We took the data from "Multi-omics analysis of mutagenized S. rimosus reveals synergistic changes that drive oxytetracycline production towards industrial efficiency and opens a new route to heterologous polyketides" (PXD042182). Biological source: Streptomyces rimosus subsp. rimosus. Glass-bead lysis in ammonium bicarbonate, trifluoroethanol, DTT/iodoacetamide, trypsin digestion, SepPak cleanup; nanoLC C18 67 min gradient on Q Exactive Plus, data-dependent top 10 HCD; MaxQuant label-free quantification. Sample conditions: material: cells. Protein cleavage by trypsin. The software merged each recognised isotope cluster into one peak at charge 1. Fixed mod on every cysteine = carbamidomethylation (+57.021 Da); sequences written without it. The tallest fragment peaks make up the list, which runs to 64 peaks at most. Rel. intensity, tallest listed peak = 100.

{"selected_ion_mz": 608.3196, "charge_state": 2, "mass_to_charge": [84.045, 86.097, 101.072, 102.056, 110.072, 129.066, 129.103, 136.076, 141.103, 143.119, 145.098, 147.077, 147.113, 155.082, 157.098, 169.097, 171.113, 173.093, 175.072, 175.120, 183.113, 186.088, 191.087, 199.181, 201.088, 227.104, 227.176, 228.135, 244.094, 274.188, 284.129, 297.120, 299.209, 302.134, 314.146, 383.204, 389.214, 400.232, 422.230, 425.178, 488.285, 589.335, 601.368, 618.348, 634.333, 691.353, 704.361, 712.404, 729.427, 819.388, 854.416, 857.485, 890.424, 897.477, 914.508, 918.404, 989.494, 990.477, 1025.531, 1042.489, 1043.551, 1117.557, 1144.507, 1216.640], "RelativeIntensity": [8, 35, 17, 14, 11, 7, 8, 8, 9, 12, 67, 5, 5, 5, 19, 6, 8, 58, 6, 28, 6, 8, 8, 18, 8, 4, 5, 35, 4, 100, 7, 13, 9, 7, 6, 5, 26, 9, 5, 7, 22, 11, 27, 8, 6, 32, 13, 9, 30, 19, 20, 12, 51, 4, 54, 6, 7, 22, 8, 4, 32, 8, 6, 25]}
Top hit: TAEGQQLVDVR
Assignment confidence: 99%
Mods: none
Elemental formula: C50H86N16O19
Calculated monoisotopic mass: 1214.6255 Da
Matched intensity: 55%
Backbone bonds with an ion: 9 of 10
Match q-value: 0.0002
Source protein: DUF1611 domain-containing protein (SRIMR7_33125, A0ABY3Z9L2)
Organism: Streptomyces rimosus
Neutral mass: 1214.625 Da
Residues the ladder does not order: T1-A2
Ions assigned:
274.188: y2
145.098: a2
173.093: b2
914.508: y8
86.097: immonium L/I
1043.551: y9
729.427: y6
175.120: y1
601.368: y5
389.214: y3
488.285: y4
101.072: immonium Q
102.056: immonium E
857.485: y7
712.404: y6-NH3
186.088: internal-GQ
1025.531: y9-H2O
201.088: internal-AE
84.045: immonium E-H2O
302.134: b3
314.146: internal-GQQ
155.082: b2-H2O
897.477: y8-NH3